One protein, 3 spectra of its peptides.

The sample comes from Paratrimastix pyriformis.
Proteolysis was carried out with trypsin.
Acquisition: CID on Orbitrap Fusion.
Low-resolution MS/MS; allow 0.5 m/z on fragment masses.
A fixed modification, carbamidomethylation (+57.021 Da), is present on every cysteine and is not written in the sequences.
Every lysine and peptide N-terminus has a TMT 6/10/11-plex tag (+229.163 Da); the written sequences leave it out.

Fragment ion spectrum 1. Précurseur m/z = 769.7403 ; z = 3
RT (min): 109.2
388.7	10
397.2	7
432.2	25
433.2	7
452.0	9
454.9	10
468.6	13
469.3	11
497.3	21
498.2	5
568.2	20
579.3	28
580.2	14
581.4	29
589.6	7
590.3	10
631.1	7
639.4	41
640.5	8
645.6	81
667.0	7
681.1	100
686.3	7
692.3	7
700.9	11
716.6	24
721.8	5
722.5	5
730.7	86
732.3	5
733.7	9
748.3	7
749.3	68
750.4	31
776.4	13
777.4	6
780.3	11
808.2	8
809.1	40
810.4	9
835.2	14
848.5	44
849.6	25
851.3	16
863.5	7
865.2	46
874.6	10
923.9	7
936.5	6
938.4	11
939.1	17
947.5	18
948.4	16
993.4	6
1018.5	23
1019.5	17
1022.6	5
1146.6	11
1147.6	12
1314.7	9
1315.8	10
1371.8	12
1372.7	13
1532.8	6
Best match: GPLAAHCGPAQAVVGLFPCR - 99%
Peak labels: 432.2 is y3 | 579.3 is y4 | 692.3 is y5 | 749.3 is y6 | 848.5 is y7 | 947.5 is y8 | 1018.5 is y9 | 1146.6 is y10 | 1314.7 is y12 | 1371.8 is y13 | 686.3 is y13(2+) | 835.2 is y15(2+) | 497.3 is b3 | 639.4 is b5 | 776.4 is b6 | 388.7 is b6(2+) | 936.5 is b7 | 468.6 is b7(2+) | 993.4 is b8 | 581.4 is b10(2+) | 645.6 is b11(2+) | 681.1 is b12(2+) | 730.7 is b13(2+) | 780.3 is b14(2+) | 865.2 is b16(2+) | 938.4 is b17(2+) | 732.3 is y6-NH3 | 469.3 is a3 | 433.2 is y3 M+1 | 498.2 is b3 M+1 | 580.2 is y4 M+1 | 640.5 is b5 M+1 | 750.4 is y6 M+1 | 777.4 is b6 M+1 | 849.6 is y7 M+1 | 1019.5 is y9 M+1

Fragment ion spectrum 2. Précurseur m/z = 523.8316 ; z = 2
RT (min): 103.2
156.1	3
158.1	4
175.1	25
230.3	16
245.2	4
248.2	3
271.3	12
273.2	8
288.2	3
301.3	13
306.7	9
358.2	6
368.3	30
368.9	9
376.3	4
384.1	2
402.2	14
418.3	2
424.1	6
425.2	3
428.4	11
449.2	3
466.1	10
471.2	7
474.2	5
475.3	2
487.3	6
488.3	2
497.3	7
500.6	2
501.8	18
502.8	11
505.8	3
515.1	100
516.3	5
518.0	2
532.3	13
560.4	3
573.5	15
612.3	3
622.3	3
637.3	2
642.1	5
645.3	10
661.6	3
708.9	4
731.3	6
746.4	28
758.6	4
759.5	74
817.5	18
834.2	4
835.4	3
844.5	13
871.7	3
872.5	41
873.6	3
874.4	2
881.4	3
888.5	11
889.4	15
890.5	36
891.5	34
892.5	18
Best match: ATLPFLR - 99%
Peak labels: 175.1 is y1 | 288.2 is y2 | 532.3 is y4 | 645.3 is y5 | 746.4 is y6 | 301.3 is b1 | 402.2 is b2 | 612.3 is b4 | 759.5 is b5 | 872.5 is b6 | 158.1 is y1-NH3 | 271.3 is y2-NH3 | 418.3 is y3-NH3 | 384.1 is b2-H2O | 497.3 is b3-H2O | 273.2 is a1 | 487.3 is a3 | 844.5 is a6 | 515.1 is precursor-H2O(2+) | 873.6 is b6 M+1

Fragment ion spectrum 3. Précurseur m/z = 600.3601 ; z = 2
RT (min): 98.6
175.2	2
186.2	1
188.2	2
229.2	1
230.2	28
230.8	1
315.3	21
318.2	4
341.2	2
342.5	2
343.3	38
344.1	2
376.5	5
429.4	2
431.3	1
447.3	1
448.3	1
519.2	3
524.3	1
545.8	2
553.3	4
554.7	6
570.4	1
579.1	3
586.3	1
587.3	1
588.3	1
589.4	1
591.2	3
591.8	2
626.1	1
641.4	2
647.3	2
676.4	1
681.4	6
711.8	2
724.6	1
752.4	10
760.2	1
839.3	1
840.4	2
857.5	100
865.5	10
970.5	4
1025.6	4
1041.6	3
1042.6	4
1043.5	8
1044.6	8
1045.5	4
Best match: LPLQALCR - 99%
Peak labels: 519.2 is y4 | 857.5 is y7 | 343.3 is b1 | 553.3 is b3 | 681.4 is b4 | 752.4 is b5 | 865.5 is b6 | 1025.6 is b7 | 318.2 is y2-NH3 | 840.4 is y7-NH3 | 315.3 is a1

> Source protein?
Methionine synthase (PAPYR_5128, A0ABQ8UIL1).

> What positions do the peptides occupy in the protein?
LPLQALCR (254-261), GPLAAHCGPAQAVVGLFPCR (1011-1030), ATLPFLR (1050-1056).

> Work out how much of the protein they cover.
Of 1103 residues, they cover 35 (3%).